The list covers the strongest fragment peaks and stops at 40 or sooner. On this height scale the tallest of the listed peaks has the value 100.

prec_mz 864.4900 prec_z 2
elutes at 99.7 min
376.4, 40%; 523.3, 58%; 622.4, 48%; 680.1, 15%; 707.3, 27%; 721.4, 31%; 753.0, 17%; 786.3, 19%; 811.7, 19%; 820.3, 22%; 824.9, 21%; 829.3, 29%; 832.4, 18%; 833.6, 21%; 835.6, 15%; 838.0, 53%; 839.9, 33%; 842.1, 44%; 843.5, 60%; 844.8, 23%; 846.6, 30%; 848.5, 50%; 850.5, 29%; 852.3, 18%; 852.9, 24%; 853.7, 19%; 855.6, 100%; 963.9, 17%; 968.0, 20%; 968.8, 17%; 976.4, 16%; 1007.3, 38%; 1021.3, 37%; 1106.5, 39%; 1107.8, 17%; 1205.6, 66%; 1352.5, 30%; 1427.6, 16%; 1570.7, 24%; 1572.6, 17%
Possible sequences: {"[TMT6plex]-ATNSSW[Dioxidation]VVVFK[TMT6plex]": "likely"}
Assigned peaks: 376.4 y1 | 523.3 y2 | 622.4 y3 | 721.4 y4 | 820.3 y5 | 855.6 precursor-H2O++ | 1007.3 b7 | 1106.5 b8 | 1205.6 b9 | 1352.5 b10 | 1427.6 y10

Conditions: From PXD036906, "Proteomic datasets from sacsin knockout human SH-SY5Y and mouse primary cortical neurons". The material is from Mus musculus. Protein digestion was performed with trypsin. MS/MS fragmentation: CID. Fragments were measured at unit resolution, so match them within 0.5 m/z.